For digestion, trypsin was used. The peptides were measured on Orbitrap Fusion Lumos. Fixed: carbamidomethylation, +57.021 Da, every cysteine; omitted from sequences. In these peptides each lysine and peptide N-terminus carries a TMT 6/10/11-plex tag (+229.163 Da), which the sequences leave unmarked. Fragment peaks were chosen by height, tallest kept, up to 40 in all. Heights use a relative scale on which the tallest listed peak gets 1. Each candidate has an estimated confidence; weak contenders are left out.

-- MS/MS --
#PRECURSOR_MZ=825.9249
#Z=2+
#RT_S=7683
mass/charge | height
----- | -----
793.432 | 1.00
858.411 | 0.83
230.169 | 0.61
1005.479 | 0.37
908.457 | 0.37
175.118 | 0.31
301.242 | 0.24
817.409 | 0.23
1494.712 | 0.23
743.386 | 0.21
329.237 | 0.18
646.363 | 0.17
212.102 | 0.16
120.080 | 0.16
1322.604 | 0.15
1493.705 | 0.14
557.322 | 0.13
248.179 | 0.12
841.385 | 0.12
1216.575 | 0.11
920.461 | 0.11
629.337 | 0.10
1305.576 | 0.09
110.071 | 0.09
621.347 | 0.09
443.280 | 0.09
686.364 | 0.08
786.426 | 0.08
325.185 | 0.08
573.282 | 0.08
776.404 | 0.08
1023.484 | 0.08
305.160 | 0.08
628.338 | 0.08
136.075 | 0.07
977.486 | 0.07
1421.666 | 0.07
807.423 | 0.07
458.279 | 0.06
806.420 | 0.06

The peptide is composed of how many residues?
12 residues.

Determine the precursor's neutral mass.
Using (m/z − 1.00728) × 2, the mass is 1649.835 Da.

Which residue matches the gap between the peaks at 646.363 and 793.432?
Peak-to-peak difference 147.069; matches phenylalanine (F), residue mass 147.068.

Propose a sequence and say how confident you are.
VNNADDFPNLFR
Conf.: 99%
Close rivals: none in contention

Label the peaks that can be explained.
m/z 120.080: immonium F
m/z 175.118: y1
m/z 212.102: internal PN
m/z 230.169: intact tag
m/z 301.242: a1
m/z 305.160: y2-NH3
m/z 325.185: internal PNL
m/z 329.237: b1
m/z 443.280: b2
m/z 557.322: b3
m/z 629.337: y5-NH3
m/z 646.363: y5
m/z 743.386: b5
m/z 776.404: y6-NH3
m/z 793.432: y6
m/z 817.409: precursor-NH3^2
m/z 841.385: b6-NH3
m/z 858.411: b6
m/z 908.457: y7
m/z 977.486: a7
m/z 1005.479: b7
m/z 1023.484: y8
m/z 1216.575: b9
m/z 1305.576: y11-NH3
m/z 1322.604: y11

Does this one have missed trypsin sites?
None present.

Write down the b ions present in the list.
b1, b2, b3, b5, b6, b7 and b9.

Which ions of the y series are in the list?
y1, y5, y6, y7, y8 and y11.